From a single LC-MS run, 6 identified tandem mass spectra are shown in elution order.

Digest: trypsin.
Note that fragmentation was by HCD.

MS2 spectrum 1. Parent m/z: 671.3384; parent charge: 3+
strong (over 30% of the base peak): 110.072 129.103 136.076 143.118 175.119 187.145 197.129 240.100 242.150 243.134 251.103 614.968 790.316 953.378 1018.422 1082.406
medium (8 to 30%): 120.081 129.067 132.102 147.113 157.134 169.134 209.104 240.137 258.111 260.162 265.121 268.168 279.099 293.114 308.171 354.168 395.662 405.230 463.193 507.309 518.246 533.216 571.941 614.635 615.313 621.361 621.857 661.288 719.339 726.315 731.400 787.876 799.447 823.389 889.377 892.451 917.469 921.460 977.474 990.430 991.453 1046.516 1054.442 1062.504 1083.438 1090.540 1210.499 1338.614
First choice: GLPVAHVEYEGESHGFRK (almost certain, 99%)
Modified residues: none; Calculated mass: 2010.9912 Da; Bonds covered: 11 of 17
Identified fragments: 147.113 y1 +K; 507.309 y4 +GFR; 731.400 y6 +SH; 917.469 y8 +GE; 1046.516 y9 +E; 1338.614 y11 +EY; 719.339 y12^2 +V; 787.876 y13^2 +H; 823.389 y14^2 +A; 921.460 y16^2 +PV; 268.168 b3 +GLP; 129.103 y1-H2O; 661.288 y11-NH3^2; 143.118 a2; 405.230 internal-PVAH; 110.072 imm H; 120.081 imm F; 136.076 imm Y

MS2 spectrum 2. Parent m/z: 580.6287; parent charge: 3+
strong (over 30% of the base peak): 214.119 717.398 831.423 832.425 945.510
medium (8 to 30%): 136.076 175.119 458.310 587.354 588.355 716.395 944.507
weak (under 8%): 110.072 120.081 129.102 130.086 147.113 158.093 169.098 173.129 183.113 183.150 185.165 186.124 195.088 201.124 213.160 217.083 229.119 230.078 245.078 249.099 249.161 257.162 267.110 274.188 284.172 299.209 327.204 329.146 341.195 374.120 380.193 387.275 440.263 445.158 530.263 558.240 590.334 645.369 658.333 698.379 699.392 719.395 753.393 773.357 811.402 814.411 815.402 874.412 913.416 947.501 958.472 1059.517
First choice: EHLPIYITDSMVGHK (highly likely, 90%)
Modified residues: none; Calculated mass: 1738.8712 Da; Bonds covered: 11 of 14
Identified fragments: 147.113 y1 +K; 284.172 y2 +H; 341.195 y3 +G; 440.263 y4 +V; 658.333 y6 +SM; 773.357 y7 +D; 874.412 y8 +T; 267.110 b2 +EH; 380.193 b3 +L; 590.334 b5 +PI; 753.393 b6 +Y; 129.102 y1-H2O; 130.086 y1-NH3; 249.099 b2-H2O; 110.072 imm H; 136.076 imm Y
Apparently also in the isolation window: GGVIDEEALVR (2+), giving 175.119 y1; 214.119 b3; 274.188 y2; 327.204 b4; 387.275 y3; 458.310 y4; 587.354 y5; 716.395 y6; 831.423 y7; 944.507 y8

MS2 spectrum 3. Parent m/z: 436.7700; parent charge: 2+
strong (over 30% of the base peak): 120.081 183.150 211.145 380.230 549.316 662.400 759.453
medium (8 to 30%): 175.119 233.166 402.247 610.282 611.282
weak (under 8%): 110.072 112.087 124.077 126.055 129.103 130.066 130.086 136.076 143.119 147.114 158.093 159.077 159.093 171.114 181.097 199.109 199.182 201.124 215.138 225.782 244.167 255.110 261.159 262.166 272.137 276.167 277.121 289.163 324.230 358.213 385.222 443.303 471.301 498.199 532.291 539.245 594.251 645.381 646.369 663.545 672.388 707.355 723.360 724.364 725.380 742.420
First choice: LPLFINR (almost certain, 99%)
Modified residues: none; Calculated mass: 871.5280 Da; Bonds covered: 6 of 6
Identified fragments: 175.119 y1 +R; 289.163 y2 +N; 402.247 y3 +I; 549.316 y4 +F; 662.400 y5 +L; 759.453 y6 +P; 380.230 y6^2; 211.145 b2 +LP; 324.230 b3 +L; 471.301 b4 +F; 158.093 y1-NH3; 272.137 y2-NH3; 385.222 y3-NH3; 532.291 y4-NH3; 742.420 y6-NH3; 183.150 a2; 443.303 a4; 233.166 internal-LF-CO; 261.159 internal-LF; 358.213 internal-PLF; 112.087 imm R-NH3; 120.081 imm F

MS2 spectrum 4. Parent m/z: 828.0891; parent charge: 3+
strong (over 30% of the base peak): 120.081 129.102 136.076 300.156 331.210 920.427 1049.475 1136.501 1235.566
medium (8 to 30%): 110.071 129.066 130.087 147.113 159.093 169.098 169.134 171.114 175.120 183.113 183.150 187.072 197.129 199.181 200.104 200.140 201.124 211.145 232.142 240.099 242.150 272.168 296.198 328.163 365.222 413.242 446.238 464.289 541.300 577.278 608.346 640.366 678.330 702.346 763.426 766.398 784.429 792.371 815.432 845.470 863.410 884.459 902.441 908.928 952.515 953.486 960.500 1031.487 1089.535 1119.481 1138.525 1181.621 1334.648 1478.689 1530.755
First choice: DAILQVGSPAPVVVSEGANTMDVGR (almost certain, 99%)
Modified residues: none; Calculated mass: 2481.2533 Da; Bonds covered: 20 of 24
Identified fragments: 175.120 y1 +R; 232.142 y2 +G; 331.210 y3 +V; 446.238 y4 +D; 577.278 y5 +M; 678.330 y6 +T; 792.371 y7 +N; 863.410 y8 +A; 920.427 y9 +G; 1049.475 y10 +E; 1136.501 y11 +S; 1235.566 y12 +V; 1334.648 y13 +V; 1530.755 y15 +PV; 187.072 b2 +DA; 300.156 b3 +I; 413.242 b4 +L; 541.300 b5 +Q; 640.366 b6 +V; 784.429 b8 +GS; 952.515 b10 +PA; 1119.481 y11-NH3; 129.066 internal-GA; 169.098 internal-PA; 169.134 internal-PV-CO; 197.129 internal-PV; 242.150 internal-LQ; 296.198 internal-PVV; 365.222 internal-PAPV; 464.289 internal-PAPVV

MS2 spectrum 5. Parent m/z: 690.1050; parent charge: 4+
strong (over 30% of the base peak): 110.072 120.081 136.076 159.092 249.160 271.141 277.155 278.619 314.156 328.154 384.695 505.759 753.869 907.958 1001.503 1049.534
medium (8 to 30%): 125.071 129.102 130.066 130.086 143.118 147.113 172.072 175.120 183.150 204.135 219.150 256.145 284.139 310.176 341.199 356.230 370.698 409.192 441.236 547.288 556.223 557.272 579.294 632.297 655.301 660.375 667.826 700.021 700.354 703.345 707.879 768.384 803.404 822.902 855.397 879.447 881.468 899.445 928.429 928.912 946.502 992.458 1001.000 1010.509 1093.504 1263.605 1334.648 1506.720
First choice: IYVGNIPWGIDDARLEQLFSEHGK (almost certain, 99%)
Modified residues: none; Calculated mass: 2756.3922 Da; Bonds covered: 12 of 23
Identified fragments: 147.113 y1 +K; 204.135 y2 +G; 341.199 y3 +H; 557.272 y5 +SE; 707.879 y12^2; 822.902 y14^2 +DD; 879.447 y15^2 +I; 907.958 y16^2 +G; 1001.000 y17^2 +W; 1049.534 y18^2 +P; 700.021 y18^3; 277.155 b2 +IY; 547.288 b5 +VGN; 660.375 b6 +I; 129.102 y1-H2O; 130.086 y1-NH3; 899.445 y16-NH3^2; 249.160 a2; 271.141 internal-VGN; 110.072 imm H; 120.081 imm F; 136.076 imm Y; 159.092 imm W; 700.354 y18^3 iso1; 1001.503 y17^2 iso1

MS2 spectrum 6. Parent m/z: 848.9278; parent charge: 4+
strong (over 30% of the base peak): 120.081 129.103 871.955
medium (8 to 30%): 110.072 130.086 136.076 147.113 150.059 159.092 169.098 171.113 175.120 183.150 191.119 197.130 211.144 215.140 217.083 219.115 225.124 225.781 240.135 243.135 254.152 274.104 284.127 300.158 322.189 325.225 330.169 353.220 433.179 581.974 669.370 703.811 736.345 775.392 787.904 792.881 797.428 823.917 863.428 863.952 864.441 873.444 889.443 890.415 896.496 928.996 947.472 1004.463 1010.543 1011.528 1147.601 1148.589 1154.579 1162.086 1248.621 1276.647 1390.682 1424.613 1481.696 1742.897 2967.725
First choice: WRYPTANDFGSEIIPAAINEHNVQAYIFR (almost certain, 99%)
Modified residues: none; Calculated mass: 3391.6738 Da; Bonds covered: 15 of 28
Identified fragments: 175.120 y1 +R; 322.189 y2 +F; 669.370 y5 +AYI; 797.428 y6 +Q; 896.496 y7 +V; 1010.543 y8 +N; 1147.601 y9 +H; 1276.647 y10 +E; 1390.682 y11 +N; 787.904 y13^2 +AI; 1742.897 y15 +PA; 871.955 y15^2; 873.444 y23^3; 775.392 b6; 889.443 b7 +N; 1004.463 b8 +D; 1424.613 b12; 863.428 y15-NH3^2; 703.811 b12-H2O^2; 169.098 internal-PA; 183.150 internal-IP-CO; 211.144 internal-IP; 215.140 internal-EI-CO; 217.083 internal-SE; 225.124 internal-EI-H2O; 240.135 internal-PAA; 243.135 internal-EI; 274.104 internal-GSE; 330.169 internal-SEI; 353.220 internal-IPAA; 110.072 imm H; 120.081 imm F; 136.076 imm Y; 159.092 imm W